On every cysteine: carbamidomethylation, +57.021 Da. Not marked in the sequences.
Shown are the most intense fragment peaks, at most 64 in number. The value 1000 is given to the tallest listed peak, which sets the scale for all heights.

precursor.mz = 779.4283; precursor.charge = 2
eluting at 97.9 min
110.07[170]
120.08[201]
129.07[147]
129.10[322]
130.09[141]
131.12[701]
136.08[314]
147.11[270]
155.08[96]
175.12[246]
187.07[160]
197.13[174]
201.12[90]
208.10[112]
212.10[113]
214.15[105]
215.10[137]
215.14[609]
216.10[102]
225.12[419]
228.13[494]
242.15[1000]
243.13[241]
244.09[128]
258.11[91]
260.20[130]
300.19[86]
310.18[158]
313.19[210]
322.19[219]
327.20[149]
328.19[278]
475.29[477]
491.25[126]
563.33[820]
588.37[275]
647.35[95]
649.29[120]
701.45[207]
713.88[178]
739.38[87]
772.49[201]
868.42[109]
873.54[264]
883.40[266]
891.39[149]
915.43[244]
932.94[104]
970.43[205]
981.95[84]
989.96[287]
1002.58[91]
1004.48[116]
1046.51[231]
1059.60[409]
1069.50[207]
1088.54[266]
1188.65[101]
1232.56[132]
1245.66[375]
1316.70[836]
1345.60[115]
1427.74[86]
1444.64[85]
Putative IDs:
* IQAGEGETALLSQLK: 0.99
Molecular formula: C67H116N18O24
Mass error: +0.7 ppm
From protein: Early endosome antigen 1 (EEA1, A0A671X967)
Position in protein: 542-556
Species: Sparus aurata
Precursor neutral mass: 1556.842 Da
Annotation: 242.15: b2; 1316.70: y13; 475.29: y4; 225.12: b2-NH3; 1059.60: y10; 1245.66: y12; 129.10: y1-H2O; 588.37: y5; 147.11: y1; 873.54: y8; 313.19: b3; 701.45: y6; 772.49: y7; 713.88: y14-H2O²⁺; 130.09: y1-NH3; 260.20: y2; 244.09: int GEG; 214.15: a2; 1188.65: y11; 258.11: int AGE; 1002.58: y9; 1427.74: y14-NH3

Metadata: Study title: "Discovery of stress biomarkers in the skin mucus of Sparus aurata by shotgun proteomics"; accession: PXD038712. organism=Sparus aurata. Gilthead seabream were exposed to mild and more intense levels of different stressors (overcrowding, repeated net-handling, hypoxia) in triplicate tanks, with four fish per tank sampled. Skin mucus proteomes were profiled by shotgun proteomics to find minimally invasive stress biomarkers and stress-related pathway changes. Sample conditions: material: skin mucus; treatment: hypoxia. Enzyme: trypsin. Spectra were acquired on Q Exactive.